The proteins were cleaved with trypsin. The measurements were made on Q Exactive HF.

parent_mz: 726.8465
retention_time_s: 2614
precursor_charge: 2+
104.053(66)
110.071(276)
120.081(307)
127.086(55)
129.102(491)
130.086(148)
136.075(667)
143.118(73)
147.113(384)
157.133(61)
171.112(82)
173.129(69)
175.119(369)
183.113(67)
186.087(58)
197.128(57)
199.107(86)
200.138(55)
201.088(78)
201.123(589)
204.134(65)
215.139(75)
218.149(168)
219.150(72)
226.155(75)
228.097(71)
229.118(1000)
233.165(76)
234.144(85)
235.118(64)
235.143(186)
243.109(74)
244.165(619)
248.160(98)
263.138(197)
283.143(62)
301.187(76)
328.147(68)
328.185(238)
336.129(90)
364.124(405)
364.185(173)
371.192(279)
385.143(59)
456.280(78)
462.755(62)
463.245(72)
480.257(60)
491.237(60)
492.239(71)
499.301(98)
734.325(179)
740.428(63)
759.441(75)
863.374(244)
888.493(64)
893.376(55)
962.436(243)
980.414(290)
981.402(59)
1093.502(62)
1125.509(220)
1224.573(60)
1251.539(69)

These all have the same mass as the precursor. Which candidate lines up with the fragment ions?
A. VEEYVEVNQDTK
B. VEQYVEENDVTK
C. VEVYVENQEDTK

The answer is VEVYVENQEDTK, option C.

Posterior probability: 99%
What each peak is:
mz,ion
229.118,b2
136.075,imm. Y
201.123,a2
129.102,y1-18
147.113,y1
863.374,y7
962.436,y8
328.185,b3
1125.509,y9
734.325,y6
130.086,y1-17
248.160,y2
492.239,y4
1224.573,y10